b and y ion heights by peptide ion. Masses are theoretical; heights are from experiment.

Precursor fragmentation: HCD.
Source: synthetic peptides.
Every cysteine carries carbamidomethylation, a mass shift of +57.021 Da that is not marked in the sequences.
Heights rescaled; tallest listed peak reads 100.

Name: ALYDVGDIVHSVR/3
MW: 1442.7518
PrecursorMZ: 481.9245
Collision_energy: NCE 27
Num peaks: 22
175.119 4 y(1)
185.128 29 b(2)
249.643 3 y(4)++
274.187 2 y(2)
299.177 2 y(5)++
348.192 2 b(3)
355.719 5 y(6)++
361.219 13 y(3)
413.233 4 y(7)++
441.743 37 y(8)++
463.219 2 b(4)
491.277 61 y(9)++
498.278 28 y(4)
548.791 56 y(10)++
597.347 23 y(5)
630.323 100 y(11)++
686.865 3 y(12)++
710.431 10 y(6)
825.458 7 y(7)
882.479 30 y(8)
981.548 8 y(9)
1096.575 3 y(10)

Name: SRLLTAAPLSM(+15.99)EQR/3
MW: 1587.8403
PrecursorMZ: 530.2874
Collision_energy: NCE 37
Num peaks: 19
175.119 10 y(1)
244.140 4 b(2)
286.182 2 b(5)++
303.178 21 y(2)
321.700 2 b(6)++
333.647 2 y(5)++
357.224 4 b(3)
405.745 1 b(8)++
432.220 10 y(3)
438.716 23 y(7)++
470.309 6 b(4)
571.356 15 b(5)
579.255 9 y(4)
642.393 67 b(6)
666.288 56 y(5)
713.430 100 b(7)
779.372 24 y(6)
876.424 25 y(7)
923.567 2 b(9)

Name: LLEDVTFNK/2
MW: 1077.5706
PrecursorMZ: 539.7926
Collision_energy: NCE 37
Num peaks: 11
147.113 16 y(1)
227.175 59 b(2)
261.156 100 y(2)
356.218 2 b(3)
408.224 68 y(3)
471.245 4 b(4)
509.272 61 y(4)
608.340 26 y(5)
723.367 26 y(6)
852.410 45 y(7)
965.494 14 y(8)

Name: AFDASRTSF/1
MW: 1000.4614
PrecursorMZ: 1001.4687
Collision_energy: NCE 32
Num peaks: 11
219.113 5 b(2)
334.140 22 b(3)
354.166 3 y(3)
405.177 7 b(4)
492.209 4 b(5)
597.299 4 y(5)
648.310 17 b(6)
668.336 100 y(6)
749.358 4 b(7)
783.363 9 y(7)
836.390 6 b(8)

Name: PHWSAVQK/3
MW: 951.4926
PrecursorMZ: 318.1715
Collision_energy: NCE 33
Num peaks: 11
147.113 17 y(1)
211.103 7 b(3)++
235.119 100 b(2)
254.619 2 b(4)++
275.171 12 y(2)
374.240 10 y(3)
421.198 6 b(3)
445.277 5 y(4)
508.230 7 b(4)
532.309 2 y(5)
579.267 4 b(5)

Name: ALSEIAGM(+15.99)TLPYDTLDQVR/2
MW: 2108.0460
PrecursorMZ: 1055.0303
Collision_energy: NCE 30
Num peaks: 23
175.119 6 y(1)
185.128 6 b(2)
272.160 4 b(3)
274.187 4 y(2)
401.203 22 b(4)
402.246 11 y(3)
514.287 7 b(5)
517.273 5 y(4)
585.324 6 b(6)
630.357 2 y(5)
642.346 3 b(7)
731.405 14 y(6)
789.381 3 b(8)
846.432 7 y(7)
890.429 4 b(9)
1003.513 3 b(10)
1009.495 3 y(8)
1106.548 100 y(9)
1219.632 13 y(10)
1320.679 16 y(11)
1467.715 4 y(12)
1524.736 14 y(13)
1595.773 12 y(14)

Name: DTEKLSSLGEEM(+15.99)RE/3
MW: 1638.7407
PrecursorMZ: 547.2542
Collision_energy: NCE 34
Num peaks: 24
148.060 42 y(1)
217.082 24 b(2)
290.623 3 y(4)++
304.162 16 y(2)
346.124 8 b(3)
355.145 2 y(5)++
383.655 6 y(6)++
440.197 4 y(7)++
451.197 37 y(3)
474.219 10 b(4)
580.240 69 y(4)
583.772 4 y(10)++
587.304 22 b(5)
647.819 4 y(11)++
674.336 13 b(6)
709.282 24 y(5)
712.340 4 y(12)++
761.368 34 b(7)
766.304 100 y(6)
874.452 2 b(8)
879.388 4 y(7)
931.473 3 b(9)
966.420 2 y(8)
1166.536 2 y(10)

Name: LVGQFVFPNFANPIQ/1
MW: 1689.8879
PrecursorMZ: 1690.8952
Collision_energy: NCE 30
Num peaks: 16
147.076 21 y(1)
213.160 7 b(2)
260.160 10 y(2)
357.213 100 y(3)
398.240 12 b(4)
471.256 48 y(4)
542.293 3 y(5)
644.377 22 b(6)
689.362 5 y(6)
791.445 22 b(7)
888.498 6 b(8)
900.457 89 y(8)
1002.541 5 b(9)
1047.526 22 y(9)
1149.609 7 b(10)
1220.646 4 b(11)

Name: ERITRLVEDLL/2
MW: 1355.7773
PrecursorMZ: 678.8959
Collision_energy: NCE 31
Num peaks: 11
132.102 2 y(1)
245.186 3 y(2)
286.151 3 b(2)
328.696 1 b(5)++
434.772 3 b(7)++
499.293 10 b(8)++
556.807 100 b(9)++
613.349 12 b(10)++
614.375 34 y(10)++
656.384 1 b(5)
1071.641 3 y(9)

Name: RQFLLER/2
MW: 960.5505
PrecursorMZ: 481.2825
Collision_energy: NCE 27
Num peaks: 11
175.119 100 y(1)
285.167 4 b(2)
304.162 1 y(2)
394.227 1 b(6)++
432.235 4 b(3)
530.330 5 y(4)
545.319 17 b(4)
658.404 23 b(5)
677.398 12 y(5)
787.446 94 b(6)
805.457 30 y(6)